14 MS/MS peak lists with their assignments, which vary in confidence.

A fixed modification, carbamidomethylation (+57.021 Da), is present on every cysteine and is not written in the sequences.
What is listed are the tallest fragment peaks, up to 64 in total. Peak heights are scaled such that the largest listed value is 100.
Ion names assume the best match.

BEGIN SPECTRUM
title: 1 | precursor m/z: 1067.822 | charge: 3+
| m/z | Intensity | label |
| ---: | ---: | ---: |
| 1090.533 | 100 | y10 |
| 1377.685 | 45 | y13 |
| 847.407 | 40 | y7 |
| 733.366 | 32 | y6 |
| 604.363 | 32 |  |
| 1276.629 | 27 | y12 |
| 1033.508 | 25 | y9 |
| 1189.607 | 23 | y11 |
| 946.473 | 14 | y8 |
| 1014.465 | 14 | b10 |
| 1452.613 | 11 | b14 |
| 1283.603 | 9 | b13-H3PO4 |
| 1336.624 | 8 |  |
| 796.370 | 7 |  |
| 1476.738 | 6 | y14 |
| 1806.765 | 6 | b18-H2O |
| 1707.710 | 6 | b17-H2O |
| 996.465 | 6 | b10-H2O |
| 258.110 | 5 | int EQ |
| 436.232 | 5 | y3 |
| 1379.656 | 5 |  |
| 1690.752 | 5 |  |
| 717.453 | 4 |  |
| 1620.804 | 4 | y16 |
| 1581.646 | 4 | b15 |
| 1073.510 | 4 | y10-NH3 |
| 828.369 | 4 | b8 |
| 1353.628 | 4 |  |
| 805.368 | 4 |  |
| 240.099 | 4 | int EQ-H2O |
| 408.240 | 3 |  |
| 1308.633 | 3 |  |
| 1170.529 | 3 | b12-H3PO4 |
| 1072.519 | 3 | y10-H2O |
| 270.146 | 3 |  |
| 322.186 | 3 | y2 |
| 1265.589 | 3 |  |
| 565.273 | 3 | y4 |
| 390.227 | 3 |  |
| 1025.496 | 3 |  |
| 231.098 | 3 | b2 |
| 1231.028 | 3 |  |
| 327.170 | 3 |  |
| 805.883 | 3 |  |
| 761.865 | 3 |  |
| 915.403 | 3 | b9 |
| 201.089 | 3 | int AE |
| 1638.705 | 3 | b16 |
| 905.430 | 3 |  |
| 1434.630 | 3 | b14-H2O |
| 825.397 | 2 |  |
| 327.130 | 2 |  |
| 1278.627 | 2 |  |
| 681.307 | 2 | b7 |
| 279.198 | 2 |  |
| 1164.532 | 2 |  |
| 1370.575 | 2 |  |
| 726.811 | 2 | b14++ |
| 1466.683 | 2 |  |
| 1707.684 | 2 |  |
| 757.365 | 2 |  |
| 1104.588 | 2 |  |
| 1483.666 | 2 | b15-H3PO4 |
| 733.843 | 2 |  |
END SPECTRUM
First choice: TEQGGAHFSVSS(+79.97)LAEGSVTSVGSVNPAENFR
Match confidence: 0.65
Close rivals: TEQGGAHFSVS(+79.97)SLAEGSVTSVGSVNPAENFR, probability 0.30
The site of the modification is ambiguous.
From protein: X-ray repair cross-complementing protein 5 (XRCC5, P13010)

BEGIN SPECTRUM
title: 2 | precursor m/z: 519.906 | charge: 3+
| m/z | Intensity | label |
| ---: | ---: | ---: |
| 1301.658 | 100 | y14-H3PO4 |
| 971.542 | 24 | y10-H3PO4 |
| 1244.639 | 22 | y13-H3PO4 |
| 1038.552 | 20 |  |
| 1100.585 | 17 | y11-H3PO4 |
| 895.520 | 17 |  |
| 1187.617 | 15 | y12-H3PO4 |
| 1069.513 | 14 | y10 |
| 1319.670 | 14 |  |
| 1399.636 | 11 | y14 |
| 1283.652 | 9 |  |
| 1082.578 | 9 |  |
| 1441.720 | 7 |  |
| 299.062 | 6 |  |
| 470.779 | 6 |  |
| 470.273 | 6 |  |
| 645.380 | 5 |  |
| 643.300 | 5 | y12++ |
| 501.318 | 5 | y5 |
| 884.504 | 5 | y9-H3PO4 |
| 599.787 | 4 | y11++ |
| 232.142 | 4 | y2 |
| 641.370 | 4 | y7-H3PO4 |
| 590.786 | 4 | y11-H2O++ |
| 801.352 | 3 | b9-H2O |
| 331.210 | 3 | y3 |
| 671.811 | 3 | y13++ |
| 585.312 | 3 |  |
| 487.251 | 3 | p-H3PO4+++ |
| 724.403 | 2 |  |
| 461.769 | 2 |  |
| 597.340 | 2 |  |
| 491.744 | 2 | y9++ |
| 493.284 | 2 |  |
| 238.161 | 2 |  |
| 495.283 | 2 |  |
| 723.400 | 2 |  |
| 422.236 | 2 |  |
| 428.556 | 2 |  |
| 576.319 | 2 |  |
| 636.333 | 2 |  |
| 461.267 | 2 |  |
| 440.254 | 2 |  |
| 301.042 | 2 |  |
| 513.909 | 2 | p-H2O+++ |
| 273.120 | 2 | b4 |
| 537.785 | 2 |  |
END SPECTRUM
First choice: GTGGSESSRAS(+79.97)GLVGR
Match confidence: 0.70
Close rivals: GTGGSESS(+79.97)RASGLVGR, probability 0.25
The site of the modification is ambiguous.
From protein: SUN domain-containing protein 2 (SUN2, Q9UH99)

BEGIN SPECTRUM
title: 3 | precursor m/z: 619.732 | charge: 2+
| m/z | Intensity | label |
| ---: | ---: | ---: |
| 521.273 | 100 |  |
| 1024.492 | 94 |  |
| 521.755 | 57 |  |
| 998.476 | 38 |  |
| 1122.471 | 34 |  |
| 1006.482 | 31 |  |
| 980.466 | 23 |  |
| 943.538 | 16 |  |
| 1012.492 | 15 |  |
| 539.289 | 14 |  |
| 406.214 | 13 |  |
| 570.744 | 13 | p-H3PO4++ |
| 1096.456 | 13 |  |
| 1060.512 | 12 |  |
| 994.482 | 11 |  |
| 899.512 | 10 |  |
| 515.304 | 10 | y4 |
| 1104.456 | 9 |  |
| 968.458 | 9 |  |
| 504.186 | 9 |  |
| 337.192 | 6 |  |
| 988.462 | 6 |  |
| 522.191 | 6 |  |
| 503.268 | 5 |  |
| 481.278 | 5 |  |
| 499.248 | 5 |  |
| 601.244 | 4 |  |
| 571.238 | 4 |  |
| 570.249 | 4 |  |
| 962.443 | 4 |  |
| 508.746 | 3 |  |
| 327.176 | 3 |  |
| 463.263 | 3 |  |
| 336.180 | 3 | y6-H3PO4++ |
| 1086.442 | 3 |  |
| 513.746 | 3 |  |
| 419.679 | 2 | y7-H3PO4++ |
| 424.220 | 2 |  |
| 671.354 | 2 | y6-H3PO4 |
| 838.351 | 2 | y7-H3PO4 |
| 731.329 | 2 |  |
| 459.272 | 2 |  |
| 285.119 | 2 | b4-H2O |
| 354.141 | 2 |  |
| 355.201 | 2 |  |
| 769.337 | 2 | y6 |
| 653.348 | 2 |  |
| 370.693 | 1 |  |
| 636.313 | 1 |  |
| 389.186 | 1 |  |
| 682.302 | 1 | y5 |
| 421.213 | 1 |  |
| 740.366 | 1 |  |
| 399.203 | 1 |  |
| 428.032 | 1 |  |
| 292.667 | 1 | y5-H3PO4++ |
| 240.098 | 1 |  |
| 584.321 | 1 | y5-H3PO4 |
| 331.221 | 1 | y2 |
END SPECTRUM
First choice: GGSTS(+79.97)SS(+79.97)PSRR
Match confidence: 0.70
Close rivals: GGS(+79.97)TSSS(+79.97)PSRR, probability 0.10
The site of the modification is ambiguous.

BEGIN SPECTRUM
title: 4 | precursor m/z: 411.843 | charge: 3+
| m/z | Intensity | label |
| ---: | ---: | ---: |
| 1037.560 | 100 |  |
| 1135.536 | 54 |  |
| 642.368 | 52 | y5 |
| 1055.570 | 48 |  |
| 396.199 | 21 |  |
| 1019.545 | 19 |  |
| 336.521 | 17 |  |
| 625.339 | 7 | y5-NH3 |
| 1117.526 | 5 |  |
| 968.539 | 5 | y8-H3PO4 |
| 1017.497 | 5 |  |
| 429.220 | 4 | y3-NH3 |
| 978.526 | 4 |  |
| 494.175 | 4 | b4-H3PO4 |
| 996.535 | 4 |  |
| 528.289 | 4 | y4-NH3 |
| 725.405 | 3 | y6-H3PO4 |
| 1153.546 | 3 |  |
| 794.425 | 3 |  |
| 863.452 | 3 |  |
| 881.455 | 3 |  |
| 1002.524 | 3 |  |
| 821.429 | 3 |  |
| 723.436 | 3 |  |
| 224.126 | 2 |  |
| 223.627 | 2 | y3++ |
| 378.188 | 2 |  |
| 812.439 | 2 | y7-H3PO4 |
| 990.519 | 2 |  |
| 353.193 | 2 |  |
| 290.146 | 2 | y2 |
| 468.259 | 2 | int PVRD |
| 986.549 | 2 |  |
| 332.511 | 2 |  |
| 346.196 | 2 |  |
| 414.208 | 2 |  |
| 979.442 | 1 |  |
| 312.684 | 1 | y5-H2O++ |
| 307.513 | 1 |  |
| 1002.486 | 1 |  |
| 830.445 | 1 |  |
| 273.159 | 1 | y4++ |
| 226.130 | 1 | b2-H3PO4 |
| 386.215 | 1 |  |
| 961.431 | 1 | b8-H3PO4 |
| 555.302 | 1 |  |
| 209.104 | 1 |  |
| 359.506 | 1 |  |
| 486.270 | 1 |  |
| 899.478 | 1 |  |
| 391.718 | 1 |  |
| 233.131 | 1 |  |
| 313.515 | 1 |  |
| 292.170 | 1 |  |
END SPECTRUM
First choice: S(+79.97)RST(+79.97)PVRDR
Match confidence: 0.80
Close rivals: S(+79.97)RS(+79.97)TPVRDR, probability 0.15
The site of the modification is ambiguous.
From protein: Apoptotic chromatin condensation inducer in the nucleus (ACIN1, Q9UKV3)

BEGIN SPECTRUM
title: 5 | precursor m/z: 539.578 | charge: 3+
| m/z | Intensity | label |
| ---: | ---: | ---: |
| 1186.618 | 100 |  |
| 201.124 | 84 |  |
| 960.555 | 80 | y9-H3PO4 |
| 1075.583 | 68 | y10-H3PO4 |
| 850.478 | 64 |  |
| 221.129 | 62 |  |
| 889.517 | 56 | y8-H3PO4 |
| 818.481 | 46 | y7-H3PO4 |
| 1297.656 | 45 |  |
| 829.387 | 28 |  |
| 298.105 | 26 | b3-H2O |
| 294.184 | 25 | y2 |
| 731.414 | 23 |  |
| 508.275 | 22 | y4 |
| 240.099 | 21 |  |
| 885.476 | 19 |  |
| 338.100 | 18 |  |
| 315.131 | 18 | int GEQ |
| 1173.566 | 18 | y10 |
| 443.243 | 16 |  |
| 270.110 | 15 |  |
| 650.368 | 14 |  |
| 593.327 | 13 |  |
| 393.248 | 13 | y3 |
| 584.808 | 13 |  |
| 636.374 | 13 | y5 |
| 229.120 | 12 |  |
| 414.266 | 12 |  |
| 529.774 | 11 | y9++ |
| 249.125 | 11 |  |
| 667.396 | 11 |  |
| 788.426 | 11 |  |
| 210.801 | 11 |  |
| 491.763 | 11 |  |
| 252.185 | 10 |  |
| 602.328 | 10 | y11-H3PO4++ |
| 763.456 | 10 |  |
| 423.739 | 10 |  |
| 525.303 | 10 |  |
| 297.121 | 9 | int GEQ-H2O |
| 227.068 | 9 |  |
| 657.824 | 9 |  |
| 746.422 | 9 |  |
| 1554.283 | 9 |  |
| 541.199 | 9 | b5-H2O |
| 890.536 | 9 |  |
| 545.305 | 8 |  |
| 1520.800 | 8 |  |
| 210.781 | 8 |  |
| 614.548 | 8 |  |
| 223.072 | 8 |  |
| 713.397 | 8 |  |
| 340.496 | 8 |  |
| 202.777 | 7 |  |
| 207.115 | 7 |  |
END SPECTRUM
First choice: EGEQDAAS(+79.97)LKDVFK
Match confidence: 0.99
Theoretical neutral mass: 1615.7131 Da
From protein: Zinc finger CCCH domain-containing protein 4 (ZC3H4, Q9UPT8)

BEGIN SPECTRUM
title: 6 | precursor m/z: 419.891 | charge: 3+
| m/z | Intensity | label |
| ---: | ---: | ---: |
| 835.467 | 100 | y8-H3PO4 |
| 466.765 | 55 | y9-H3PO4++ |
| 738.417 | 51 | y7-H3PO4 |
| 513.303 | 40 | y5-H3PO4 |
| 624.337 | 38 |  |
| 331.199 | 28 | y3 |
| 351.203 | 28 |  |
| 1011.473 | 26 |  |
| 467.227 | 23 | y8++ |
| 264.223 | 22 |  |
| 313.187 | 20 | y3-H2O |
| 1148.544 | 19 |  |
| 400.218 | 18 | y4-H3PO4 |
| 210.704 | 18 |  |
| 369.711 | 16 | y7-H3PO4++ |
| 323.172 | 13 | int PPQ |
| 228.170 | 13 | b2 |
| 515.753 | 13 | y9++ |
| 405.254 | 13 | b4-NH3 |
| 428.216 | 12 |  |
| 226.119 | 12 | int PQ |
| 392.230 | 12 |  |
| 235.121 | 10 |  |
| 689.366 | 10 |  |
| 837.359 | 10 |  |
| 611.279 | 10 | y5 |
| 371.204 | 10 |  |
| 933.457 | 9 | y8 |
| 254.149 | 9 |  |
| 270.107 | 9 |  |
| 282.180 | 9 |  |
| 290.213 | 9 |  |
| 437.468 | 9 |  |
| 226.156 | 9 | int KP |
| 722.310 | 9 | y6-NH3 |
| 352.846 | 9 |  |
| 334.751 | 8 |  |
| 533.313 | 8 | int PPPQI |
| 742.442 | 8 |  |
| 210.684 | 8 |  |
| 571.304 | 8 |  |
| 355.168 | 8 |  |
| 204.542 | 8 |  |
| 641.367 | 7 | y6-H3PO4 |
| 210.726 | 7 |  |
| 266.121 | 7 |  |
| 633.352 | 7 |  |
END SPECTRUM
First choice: VKPPPQIS(+79.97)PSK
Match confidence: 0.98
Theoretical neutral mass: 1256.6530 Da
From protein: BCAS3 microtubule associated cell migration factor (BCAS3, Q9H6U6)

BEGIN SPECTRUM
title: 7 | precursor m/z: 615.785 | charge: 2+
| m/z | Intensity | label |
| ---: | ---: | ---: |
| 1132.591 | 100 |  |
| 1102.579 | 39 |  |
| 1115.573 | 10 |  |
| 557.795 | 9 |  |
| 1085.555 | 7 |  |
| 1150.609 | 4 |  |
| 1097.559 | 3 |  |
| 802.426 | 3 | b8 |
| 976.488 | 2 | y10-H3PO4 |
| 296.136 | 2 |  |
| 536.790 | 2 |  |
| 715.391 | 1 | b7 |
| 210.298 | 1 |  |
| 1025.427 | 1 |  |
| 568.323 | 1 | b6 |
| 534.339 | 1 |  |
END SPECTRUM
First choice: RGGPISFSS(+79.97)SR
Match confidence: 0.45
Close rivals: RGGPISFSSS(+79.97)R, probability 0.40
The site of the modification is ambiguous.
From protein: Myosin-10 (MYH10, P35580)

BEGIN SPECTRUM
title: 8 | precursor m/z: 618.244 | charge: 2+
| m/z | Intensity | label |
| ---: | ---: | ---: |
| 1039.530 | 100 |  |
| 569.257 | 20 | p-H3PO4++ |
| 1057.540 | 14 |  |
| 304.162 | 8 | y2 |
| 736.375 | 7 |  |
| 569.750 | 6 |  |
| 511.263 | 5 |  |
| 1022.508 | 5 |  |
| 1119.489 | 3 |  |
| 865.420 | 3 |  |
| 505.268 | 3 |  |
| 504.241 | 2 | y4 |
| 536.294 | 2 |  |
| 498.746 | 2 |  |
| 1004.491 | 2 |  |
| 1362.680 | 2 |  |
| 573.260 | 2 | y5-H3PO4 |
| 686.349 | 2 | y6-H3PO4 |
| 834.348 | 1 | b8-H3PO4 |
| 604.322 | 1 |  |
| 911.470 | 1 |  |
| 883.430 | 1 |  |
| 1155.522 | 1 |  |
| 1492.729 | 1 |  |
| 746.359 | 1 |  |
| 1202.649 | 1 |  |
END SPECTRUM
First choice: AGS(+79.97)RLS(+79.97)AEER
Match confidence: 0.90
Theoretical neutral mass: 1234.4744 Da
From protein: Syntaxin-12 (STX12, Q86Y82)

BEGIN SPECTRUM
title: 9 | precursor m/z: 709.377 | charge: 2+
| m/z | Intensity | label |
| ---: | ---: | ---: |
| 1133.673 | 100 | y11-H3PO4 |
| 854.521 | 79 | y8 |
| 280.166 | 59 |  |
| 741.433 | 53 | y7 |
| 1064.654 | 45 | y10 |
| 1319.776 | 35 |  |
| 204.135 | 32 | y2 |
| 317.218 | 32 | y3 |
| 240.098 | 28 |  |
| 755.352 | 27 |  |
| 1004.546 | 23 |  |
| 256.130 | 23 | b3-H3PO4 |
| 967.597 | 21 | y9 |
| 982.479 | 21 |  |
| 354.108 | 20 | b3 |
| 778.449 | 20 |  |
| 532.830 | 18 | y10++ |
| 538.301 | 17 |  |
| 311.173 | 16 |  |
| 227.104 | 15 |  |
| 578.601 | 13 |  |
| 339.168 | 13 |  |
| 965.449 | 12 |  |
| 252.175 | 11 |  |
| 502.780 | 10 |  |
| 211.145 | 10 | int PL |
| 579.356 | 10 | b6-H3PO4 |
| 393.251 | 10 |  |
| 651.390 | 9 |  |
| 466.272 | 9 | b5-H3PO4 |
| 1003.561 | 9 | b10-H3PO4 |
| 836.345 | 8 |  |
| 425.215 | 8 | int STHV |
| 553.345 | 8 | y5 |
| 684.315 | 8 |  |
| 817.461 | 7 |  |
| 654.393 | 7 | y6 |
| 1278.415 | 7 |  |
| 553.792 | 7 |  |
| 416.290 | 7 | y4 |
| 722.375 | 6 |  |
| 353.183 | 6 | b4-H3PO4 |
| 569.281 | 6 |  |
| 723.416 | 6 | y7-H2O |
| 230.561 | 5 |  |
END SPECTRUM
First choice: SVS(+79.97)PLLSTHVLGK
Match confidence: 0.90
Close rivals: S(+79.97)VSPLLSTHVLGK, probability 0.10
The site of the modification is ambiguous.
Theoretical neutral mass: 1416.7378 Da
From protein: Myb/SANT-like DNA-binding domain-containing protein 3 (MSANTD3, Q96H12)

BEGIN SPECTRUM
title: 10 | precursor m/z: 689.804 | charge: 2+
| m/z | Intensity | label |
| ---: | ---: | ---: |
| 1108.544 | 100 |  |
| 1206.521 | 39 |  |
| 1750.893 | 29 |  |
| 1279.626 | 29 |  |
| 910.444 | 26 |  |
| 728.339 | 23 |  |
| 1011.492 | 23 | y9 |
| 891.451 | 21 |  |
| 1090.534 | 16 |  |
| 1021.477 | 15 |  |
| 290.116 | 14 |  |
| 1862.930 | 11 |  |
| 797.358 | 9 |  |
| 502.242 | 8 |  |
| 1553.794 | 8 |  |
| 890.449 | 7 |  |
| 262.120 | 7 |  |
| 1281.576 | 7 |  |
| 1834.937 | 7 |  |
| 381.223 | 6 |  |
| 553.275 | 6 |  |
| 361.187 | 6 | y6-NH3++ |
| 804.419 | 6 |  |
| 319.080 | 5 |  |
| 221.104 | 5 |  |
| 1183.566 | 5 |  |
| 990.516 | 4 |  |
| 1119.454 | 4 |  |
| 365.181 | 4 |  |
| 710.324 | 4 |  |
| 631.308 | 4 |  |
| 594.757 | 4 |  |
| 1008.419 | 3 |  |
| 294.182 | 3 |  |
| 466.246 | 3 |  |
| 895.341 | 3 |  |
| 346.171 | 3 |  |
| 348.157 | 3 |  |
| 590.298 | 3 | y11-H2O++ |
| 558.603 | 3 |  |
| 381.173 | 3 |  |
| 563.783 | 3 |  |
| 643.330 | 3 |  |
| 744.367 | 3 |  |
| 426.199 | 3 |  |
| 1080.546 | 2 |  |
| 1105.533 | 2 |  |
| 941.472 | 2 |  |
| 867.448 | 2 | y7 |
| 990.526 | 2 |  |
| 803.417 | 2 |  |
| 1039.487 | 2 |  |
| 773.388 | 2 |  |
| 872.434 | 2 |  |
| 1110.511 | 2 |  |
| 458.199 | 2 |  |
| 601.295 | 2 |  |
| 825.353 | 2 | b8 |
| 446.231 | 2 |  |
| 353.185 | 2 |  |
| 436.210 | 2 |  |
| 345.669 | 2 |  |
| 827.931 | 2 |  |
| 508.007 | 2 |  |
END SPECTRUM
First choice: T(+79.97)VSSGELAT(+79.97)VVR
Match confidence: 0.50
Close rivals: TVS(+79.97)SGELAT(+79.97)VVR, probability 0.35
The site of the modification is ambiguous.
From protein: Semaphorin-4C (SEMA4C, Q9C0C4)

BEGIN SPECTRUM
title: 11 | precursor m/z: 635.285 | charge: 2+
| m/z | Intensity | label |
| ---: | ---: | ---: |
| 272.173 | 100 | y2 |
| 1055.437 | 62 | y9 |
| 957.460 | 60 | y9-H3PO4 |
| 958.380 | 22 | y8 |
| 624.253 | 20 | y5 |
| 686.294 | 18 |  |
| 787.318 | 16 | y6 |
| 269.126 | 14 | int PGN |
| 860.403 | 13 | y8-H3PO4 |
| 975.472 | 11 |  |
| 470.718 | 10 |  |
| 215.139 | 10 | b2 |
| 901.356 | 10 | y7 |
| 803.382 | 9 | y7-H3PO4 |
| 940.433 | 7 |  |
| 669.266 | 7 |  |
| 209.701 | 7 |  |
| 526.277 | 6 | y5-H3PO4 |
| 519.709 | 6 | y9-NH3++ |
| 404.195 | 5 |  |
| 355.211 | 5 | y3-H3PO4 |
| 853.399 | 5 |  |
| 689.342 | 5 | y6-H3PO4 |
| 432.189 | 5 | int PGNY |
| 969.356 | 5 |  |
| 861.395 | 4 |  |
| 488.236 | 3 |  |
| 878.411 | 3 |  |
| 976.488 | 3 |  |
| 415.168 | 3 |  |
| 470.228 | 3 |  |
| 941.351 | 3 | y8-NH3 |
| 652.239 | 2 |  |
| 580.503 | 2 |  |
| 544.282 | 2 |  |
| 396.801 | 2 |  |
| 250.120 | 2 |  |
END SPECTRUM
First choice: ITPGNYGNT(+79.97)PR
Match confidence: 0.99
Theoretical neutral mass: 1268.5551 Da
From protein: Terminal uridylyltransferase 7 (TUT7, Q5VYS8)

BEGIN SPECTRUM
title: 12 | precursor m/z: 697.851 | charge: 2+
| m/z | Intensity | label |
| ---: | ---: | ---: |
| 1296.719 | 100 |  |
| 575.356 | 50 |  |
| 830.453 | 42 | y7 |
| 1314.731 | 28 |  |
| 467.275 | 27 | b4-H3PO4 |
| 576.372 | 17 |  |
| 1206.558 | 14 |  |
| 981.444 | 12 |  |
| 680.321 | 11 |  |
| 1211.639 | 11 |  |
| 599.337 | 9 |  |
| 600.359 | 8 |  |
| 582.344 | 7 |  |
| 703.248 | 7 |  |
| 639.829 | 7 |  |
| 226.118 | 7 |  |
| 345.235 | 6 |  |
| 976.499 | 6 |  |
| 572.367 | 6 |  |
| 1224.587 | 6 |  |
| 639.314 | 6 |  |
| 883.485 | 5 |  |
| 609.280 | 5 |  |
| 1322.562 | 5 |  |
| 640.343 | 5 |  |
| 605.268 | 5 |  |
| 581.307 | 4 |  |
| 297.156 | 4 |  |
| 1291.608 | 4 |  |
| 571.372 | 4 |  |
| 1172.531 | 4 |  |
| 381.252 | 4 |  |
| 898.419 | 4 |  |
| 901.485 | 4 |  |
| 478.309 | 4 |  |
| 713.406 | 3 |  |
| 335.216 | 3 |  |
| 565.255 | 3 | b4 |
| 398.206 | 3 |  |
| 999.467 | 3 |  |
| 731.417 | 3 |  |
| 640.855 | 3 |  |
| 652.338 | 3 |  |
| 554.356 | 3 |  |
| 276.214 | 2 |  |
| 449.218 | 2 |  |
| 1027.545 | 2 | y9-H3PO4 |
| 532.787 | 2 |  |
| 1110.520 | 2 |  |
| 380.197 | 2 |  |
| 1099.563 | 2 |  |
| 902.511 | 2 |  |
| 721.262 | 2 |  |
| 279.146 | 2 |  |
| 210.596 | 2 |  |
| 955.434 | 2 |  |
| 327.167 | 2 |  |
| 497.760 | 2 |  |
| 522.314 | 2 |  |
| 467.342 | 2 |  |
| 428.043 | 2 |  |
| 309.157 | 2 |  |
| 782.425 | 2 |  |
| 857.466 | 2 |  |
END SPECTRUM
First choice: LRNT(+79.97)PYQAPVR
Match confidence: 0.60

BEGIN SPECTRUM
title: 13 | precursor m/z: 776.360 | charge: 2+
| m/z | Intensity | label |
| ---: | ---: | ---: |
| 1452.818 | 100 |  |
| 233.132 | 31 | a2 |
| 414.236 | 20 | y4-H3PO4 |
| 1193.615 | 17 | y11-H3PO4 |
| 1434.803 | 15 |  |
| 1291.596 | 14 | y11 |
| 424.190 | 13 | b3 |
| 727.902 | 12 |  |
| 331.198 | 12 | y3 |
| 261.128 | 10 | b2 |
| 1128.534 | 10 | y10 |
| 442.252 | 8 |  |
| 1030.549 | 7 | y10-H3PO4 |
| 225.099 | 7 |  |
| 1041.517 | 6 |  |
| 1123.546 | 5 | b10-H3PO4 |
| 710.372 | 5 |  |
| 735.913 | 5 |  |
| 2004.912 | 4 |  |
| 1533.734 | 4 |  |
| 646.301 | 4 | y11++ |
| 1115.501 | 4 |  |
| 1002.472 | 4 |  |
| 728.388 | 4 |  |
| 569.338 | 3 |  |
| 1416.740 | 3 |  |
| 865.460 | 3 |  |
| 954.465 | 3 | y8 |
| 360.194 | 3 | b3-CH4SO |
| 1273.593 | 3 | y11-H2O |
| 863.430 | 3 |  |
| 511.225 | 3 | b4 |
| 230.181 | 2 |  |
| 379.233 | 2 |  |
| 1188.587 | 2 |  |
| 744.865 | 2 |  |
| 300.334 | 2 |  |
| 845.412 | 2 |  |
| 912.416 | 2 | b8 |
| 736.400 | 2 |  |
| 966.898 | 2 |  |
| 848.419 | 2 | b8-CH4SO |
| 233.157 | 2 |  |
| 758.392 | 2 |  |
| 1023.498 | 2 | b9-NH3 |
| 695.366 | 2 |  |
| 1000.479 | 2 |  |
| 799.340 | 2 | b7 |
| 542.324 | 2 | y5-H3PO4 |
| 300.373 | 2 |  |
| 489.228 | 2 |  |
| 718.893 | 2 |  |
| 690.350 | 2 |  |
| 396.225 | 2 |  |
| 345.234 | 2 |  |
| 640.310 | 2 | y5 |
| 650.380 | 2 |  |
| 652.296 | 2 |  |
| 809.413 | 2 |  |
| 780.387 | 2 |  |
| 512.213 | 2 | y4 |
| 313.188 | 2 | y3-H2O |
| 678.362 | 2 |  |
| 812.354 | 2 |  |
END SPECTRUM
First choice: M(+15.99)IYSSSNLKT(+79.97)PSK
Match confidence: 0.98
Theoretical neutral mass: 1550.7052 Da
From protein: RNA-binding protein 27 (RBM27, Q9P2N5)

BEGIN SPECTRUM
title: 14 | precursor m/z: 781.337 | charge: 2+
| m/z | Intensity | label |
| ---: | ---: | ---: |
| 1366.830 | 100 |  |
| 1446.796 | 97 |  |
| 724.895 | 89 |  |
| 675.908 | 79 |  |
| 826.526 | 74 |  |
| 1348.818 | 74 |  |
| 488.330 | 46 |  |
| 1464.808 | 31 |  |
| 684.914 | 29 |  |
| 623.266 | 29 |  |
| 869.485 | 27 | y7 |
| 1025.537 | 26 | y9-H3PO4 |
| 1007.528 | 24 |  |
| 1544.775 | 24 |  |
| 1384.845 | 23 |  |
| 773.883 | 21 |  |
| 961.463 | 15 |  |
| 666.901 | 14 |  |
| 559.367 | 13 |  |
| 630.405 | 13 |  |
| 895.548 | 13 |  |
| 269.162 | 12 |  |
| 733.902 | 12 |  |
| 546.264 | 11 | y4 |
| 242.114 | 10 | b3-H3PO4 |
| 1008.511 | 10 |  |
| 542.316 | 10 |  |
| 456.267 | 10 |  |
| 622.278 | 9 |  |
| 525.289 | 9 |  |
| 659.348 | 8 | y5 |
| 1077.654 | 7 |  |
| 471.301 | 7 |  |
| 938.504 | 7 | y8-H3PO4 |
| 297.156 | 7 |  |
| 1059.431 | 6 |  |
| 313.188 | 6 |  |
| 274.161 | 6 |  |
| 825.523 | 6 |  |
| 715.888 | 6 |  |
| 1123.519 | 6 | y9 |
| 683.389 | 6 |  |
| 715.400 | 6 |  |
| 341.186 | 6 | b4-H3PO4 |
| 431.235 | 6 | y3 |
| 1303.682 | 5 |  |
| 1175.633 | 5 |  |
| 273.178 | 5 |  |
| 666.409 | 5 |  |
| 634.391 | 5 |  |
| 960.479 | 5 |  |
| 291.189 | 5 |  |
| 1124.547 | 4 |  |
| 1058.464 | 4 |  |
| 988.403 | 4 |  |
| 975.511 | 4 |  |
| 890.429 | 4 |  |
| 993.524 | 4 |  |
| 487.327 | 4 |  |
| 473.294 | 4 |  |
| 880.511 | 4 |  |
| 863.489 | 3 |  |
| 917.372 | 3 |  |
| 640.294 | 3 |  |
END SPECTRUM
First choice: TS(+79.97)AVSS(+79.97)PLLDQQR
Match confidence: 0.35
Close rivals: T(+79.97)SAVSS(+79.97)PLLDQQR, probability 0.25; TS(+79.97)AVS(+79.97)SPLLDQQR, probability 0.15; T(+79.97)SAVS(+79.97)SPLLDQQR, probability 0.10
The site of the modification is ambiguous.
From protein: Zinc finger CCCH domain-containing protein 13 (ZC3H13, Q5T200)

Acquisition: Sample from Homo sapiens. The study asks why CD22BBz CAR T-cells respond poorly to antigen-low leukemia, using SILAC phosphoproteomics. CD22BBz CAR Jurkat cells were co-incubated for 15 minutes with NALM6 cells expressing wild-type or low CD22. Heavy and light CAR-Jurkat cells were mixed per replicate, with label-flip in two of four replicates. Cleavage enzyme: trypsin. What were the spectra measured on? Q Exactive HF-X. Peaks come from MaxQuant's processed lists, in which most multiply charged fragments are given as 1+.